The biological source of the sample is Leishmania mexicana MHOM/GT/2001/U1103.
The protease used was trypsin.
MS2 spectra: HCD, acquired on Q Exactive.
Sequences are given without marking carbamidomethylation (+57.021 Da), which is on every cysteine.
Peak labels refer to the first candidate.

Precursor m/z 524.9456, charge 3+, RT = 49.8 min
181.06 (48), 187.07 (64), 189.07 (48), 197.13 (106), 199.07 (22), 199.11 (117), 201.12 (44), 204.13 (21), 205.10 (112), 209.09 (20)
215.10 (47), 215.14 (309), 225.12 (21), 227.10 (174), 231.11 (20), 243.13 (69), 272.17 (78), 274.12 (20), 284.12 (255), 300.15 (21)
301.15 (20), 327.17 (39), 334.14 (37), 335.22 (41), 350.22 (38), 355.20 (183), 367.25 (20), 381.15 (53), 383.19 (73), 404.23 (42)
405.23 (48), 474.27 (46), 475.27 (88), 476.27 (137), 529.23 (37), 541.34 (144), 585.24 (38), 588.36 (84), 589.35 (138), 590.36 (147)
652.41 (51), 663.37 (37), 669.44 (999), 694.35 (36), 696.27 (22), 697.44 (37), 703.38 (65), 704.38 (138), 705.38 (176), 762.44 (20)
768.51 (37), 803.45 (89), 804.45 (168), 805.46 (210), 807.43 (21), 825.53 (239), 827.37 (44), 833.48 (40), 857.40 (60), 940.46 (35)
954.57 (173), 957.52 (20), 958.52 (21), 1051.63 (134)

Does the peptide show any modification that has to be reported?
The answer is no.

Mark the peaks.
{"669.44": "y6", "284.12": "GEP internal", "825.53": "y8", "954.57": "y9", "1051.63": "y10", "383.19": "PEGV internal", "652.41": "y6-17", "189.07": "b2", "335.22": "y6(2+)", "768.51": "y7", "334.14": "FGE internal", "204.13": "y2", "367.25": "PIR internal"}

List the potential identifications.
GMFGEPEGVPIRVGK 99%